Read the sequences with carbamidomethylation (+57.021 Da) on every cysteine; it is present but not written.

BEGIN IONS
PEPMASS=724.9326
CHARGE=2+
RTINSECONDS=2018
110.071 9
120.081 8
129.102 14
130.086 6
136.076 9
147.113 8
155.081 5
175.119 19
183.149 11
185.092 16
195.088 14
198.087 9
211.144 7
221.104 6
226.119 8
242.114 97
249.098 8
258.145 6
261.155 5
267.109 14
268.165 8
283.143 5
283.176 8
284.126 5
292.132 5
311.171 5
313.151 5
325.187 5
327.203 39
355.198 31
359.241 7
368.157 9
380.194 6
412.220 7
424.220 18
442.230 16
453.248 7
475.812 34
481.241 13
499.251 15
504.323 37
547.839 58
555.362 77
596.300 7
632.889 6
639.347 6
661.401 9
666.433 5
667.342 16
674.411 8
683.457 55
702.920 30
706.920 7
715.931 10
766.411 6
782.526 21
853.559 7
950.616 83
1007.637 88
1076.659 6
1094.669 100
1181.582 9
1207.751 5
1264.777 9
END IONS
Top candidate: [Delta:H(2)C(2)]-TGGLSGPAVKPVALR
Probability correct: 85%
Could also be: -
Monoisotopic mass: 1447.8511 Da
Precursor error: -0.3 ppm
Bonds covered: 12 of 14
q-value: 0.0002
Taxon: Prevotella intermedia
Residues the ladder does not order: P11-V12, A13-L14
Matched peaks: 175.119 is y1, 359.241 is y3, 555.362 is y5, 683.457 is y6, 782.526 is y7, 853.559 is y8, 950.616 is y9, 475.812 is y9++, 1007.637 is y10, 504.323 is y10++, 1094.669 is y11, 547.839 is y11++, 1207.751 is y12, 1264.777 is y13, 632.889 is y13++, 661.401 is y14++, 185.092 is b2, 242.114 is b3, 355.198 is b4, 442.230 is b5, 499.251 is b6, 596.300 is b7, 667.342 is b8, 766.411 is b9, 666.433 is y6-NH3, 1076.659 is y11-H2O, 424.220 is b5-H2O, 481.241 is b6-H2O, 327.203 is a4, 639.347 is a8, 715.931 is p-H2O++, 155.081 is internal GP, 226.119 is internal GPA, 258.145 is internal GLS, 268.165 is internal PAV, 313.151 is internal SGPA, 325.187 is internal GPAV

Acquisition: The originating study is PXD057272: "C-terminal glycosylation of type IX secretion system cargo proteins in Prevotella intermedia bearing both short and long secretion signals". Derived from Prevotella intermedia ATCC 25611 = DSM 20706. Sample conditions: strain: ATCC 25611; medium: brain-heart infusion and tryptic soy broth with hemin, vitamin K and cysteine; time: 24 h growth. The proteins underwent trypsin digestion. Measurements were performed with Orbitrap Fusion Lumos as the instrument.